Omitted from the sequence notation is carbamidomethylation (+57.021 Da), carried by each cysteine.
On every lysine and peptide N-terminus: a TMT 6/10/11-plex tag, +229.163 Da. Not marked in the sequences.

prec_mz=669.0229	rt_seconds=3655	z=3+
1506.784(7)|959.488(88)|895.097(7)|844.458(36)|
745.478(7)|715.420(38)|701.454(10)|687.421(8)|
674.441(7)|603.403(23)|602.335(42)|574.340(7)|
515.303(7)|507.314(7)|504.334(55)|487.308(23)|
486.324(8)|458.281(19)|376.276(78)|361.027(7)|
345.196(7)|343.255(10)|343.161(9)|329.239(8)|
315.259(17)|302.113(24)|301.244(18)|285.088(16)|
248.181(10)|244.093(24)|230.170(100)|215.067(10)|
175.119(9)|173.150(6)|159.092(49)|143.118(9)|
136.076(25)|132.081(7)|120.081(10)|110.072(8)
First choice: VEGSLEDWDAAVQK (confident)
Modified residues: only the fixed ones; Elemental formula: C83[13C]8H143N19[15N]2O29; Mass error: -5.0 ppm; Explained intensity: 75%; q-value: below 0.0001; Source protein: Spliceosome associated factor 3, U4/U6 recycling protein (sart3, B3DJT0); Residues: 535-548; Protein's organism: Danio rerio; Measured neutral mass: 2004.047 Da
Peak assignments: imm(W) = 159.092; intact tag = 230.170; a1 = 301.244; internal-DW = 302.113; b1 = 329.239; y1 = 376.276; b2 = 458.281; y2-18 = 486.324; a3 = 487.308; y2 = 504.334; b3 = 515.303; a4 = 574.340; b4 = 602.335; y3 = 603.403; y4 = 674.441; a5 = 687.421; b5 = 715.420; y5 = 745.478; b6 = 844.458; b7 = 959.488

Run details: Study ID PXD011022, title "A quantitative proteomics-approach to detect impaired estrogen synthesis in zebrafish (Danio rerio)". Source organism: Danio rerio. The sample was digested using trypsin. The instrument was Q Exactive.